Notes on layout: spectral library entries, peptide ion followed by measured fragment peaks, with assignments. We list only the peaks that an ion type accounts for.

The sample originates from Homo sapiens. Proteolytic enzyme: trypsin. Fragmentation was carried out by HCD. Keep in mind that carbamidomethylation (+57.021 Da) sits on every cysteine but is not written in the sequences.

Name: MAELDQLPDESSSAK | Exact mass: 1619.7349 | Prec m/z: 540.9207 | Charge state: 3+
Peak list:
820.372 ; intensité 100 y8
723.318 ; intensité 47 y7
410.689 ; intensité 39 y8²⁺
608.292 ; intensité 37 y6
332.130 ; intensité 26 b3
213.088 ; intensité 25 internal PD
479.248 ; intensité 21 y5
688.296 ; intensité 20 b6
342.131 ; intensité 18 internal PDE
560.242 ; intensité 18 b5
201.088 ; intensité 15 internal AE
244.094 ; intensité 14 internal DQ
203.086 ; intensité 13 b2
445.213 ; intensité 12 b4
670.287 ; intensité 12 b6-H2O
357.178 ; intensité 11 internal LDQ
590.281 ; intensité 11 y6-H2O
175.091 ; intensité 10 a2
340.151 ; intensité 10 internal ELD-H2O
392.216 ; intensité 9 y4
185.093 ; intensité 9 internal PD-CO
305.183 ; intensité 8 y3
802.363 ; intensité 8 y8-H2O
314.172 ; intensité 8 internal AEL
129.103 ; intensité 7 y1-H2O
147.113 ; intensité 7 y1
358.164 ; intensité 6 internal ELD
END
Posterior probability: 99%

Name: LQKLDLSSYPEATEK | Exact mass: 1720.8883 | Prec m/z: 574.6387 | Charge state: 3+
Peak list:
674.341 ; intensité 100 y6
136.077 ; intensité 74 Y immonium
129.103 ; intensité 16 y1-H2O
448.240 ; intensité 15 y4
242.152 ; intensité 10 b2
924.438 ; intensité 9 y8
577.287 ; intensité 9 y5
298.141 ; intensité 9 internal PEA
227.104 ; intensité 9 internal PE
201.125 ; intensité 9 internal LS
377.205 ; intensité 9 y3
837.410 ; intensité 8 y7
147.114 ; intensité 8 y1
885.514 ; intensité 8 b8
598.357 ; intensité 8 b5
528.232 ; intensité 7 internal PEATE
337.674 ; intensité 4 y6²⁺
258.146 ; intensité 3 y2-H2O
1011.481 ; intensité 3 y9
656.323 ; intensité 3 y6-H2O
867.500 ; intensité 3 b8-H2O
711.446 ; intensité 3 b6
173.093 ; intensité 3 internal AT
130.087 ; intensité 3 y1-NH3
276.156 ; intensité 3 y2
199.110 ; intensité 3 internal PE-CO
END
Posterior probability: 99%